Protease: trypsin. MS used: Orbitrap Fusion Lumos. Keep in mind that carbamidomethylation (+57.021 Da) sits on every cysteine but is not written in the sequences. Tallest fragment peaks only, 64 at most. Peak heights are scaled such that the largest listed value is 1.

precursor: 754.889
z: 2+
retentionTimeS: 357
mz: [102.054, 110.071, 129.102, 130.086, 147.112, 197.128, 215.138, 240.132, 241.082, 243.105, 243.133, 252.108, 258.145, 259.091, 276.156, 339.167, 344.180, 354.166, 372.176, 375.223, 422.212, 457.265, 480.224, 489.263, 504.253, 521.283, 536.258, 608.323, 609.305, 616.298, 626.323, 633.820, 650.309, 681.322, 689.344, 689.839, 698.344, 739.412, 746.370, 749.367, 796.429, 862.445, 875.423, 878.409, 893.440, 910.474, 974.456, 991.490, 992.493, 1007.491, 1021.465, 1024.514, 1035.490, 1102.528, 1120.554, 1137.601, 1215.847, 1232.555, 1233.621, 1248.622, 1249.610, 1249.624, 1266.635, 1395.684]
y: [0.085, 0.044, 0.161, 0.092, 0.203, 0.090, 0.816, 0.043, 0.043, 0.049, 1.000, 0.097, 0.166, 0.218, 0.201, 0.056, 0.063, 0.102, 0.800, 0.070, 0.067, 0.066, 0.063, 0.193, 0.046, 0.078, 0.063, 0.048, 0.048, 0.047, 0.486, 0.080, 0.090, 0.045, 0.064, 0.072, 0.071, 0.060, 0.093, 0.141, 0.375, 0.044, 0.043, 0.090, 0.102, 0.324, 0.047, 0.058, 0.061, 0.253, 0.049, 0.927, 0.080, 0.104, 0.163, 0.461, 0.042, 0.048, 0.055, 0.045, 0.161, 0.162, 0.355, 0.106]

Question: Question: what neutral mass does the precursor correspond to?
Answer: The neutral mass is 1507.763 Da, from (m/z − 1.00728) × 2.

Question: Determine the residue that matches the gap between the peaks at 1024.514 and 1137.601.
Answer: With a residue mass of 113.084, leucine or isoleucine (L/I) matches the gap of 113.087.

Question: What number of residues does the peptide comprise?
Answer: 13 residues long.

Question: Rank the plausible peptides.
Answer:
* IEEINNGLHNVEK - firm

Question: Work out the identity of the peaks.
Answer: imm E 102.054, imm H 110.071, y1-H2O 129.102, y1-NH3 130.086, y1 147.112, a2 215.138, internal-EE-H2O 241.082, b2 243.133, internal-HN 252.108, y2-H2O 258.145, internal-EE 259.091, y2 276.156, a3 344.180, b3-H2O 354.166, b3 372.176, y3 375.223, internal-NGLH 422.212, y4 489.263, y9-NH3(2+) 504.253, y5 626.323, y11(2+) 633.820, y12-H2O(2+) 689.344, y12-NH3(2+) 689.839, y12(2+) 698.344, y6 739.412, parent-NH3(2+) 746.370, y7 796.429, y8-NH3 893.440, y8 910.474, y9-NH3 1007.491, y9 1024.514, y10 1137.601, b11 1233.621, y11-H2O 1248.622, y11-NH3 1249.624, y11 1266.635, y12 1395.684

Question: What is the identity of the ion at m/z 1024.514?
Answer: m/z 1024.514 is y9: the last 9 residues (NNGLHNVEK), charge 1+.